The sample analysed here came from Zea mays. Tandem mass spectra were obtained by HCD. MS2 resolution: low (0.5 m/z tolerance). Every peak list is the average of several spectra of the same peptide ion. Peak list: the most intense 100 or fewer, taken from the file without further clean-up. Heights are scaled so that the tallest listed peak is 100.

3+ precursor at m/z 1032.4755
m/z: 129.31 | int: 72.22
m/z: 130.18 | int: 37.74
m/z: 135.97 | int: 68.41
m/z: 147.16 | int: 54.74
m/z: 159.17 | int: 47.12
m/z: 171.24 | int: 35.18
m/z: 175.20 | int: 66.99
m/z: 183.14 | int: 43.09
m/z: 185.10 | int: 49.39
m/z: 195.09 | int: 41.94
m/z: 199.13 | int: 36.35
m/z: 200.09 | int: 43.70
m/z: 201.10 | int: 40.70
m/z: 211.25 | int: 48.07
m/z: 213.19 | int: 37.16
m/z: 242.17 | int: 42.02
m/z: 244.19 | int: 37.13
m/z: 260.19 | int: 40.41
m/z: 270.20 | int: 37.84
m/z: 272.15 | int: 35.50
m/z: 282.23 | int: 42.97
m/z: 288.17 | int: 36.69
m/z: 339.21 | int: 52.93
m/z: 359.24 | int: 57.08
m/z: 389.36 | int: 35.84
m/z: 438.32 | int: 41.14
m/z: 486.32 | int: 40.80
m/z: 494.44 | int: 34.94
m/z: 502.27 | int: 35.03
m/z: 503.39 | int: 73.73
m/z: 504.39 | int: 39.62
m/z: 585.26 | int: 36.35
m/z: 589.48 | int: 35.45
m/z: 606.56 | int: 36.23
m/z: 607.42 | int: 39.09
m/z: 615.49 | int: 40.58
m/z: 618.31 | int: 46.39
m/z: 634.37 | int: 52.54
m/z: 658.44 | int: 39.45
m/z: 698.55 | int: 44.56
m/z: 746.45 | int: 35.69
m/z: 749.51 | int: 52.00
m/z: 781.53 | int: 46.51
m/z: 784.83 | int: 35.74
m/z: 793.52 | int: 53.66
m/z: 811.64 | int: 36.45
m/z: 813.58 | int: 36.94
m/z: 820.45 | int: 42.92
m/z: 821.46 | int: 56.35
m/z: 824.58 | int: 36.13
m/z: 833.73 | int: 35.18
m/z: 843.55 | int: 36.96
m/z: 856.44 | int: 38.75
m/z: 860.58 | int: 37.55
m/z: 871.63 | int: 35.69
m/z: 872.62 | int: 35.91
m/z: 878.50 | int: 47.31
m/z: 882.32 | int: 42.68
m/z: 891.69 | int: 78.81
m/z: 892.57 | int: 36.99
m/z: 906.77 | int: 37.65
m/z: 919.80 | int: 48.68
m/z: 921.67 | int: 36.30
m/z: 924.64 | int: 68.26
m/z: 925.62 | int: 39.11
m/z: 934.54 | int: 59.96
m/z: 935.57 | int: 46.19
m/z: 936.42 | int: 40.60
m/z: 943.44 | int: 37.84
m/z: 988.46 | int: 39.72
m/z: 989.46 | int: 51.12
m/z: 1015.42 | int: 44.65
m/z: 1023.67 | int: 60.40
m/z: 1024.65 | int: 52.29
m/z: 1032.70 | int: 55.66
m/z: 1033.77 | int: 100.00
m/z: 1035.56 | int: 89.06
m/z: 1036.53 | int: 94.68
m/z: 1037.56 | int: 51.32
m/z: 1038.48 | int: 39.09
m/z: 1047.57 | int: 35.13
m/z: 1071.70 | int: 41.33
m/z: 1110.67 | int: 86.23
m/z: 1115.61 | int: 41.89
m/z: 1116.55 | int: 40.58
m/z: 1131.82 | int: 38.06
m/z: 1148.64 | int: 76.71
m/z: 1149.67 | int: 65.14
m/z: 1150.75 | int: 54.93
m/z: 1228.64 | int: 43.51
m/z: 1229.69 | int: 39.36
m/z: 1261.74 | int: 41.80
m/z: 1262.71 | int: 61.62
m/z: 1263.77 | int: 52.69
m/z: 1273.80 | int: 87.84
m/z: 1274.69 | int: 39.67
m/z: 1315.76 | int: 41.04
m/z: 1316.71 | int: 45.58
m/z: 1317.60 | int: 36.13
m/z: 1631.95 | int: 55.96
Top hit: GHQDM(ox)ITGMQLSPDGSYLLTNAMDNELK
Match probability: 95%
Mods: oxidation on M5 | Chemical formula: C129H207N35O47S3 | Calculated monoisotopic mass: 3094.4046 Da | Cleavages seen: 19 of 27 | Order not fixed by the main ion series: G1-H2, Q3-D4, I6-G8, P13-Y17
Labelled peaks: y9 at 1035.56, y10 at 1148.64, y4 at 503.39, y10 isotope at 1149.67, y8 at 934.54, y1 at 147.16, y6 at 749.51, y5 at 618.31, b11 at 1228.64, y7 at 820.45, b2 at 195.09, b10 at 1115.61, y11 at 1261.74, b4 at 438.32, y2 at 260.19, b12 2+ at 658.44, b11 isotope at 1229.69, b8 at 856.44, b5 at 585.26, y3 at 389.36, b9 2+ at 494.44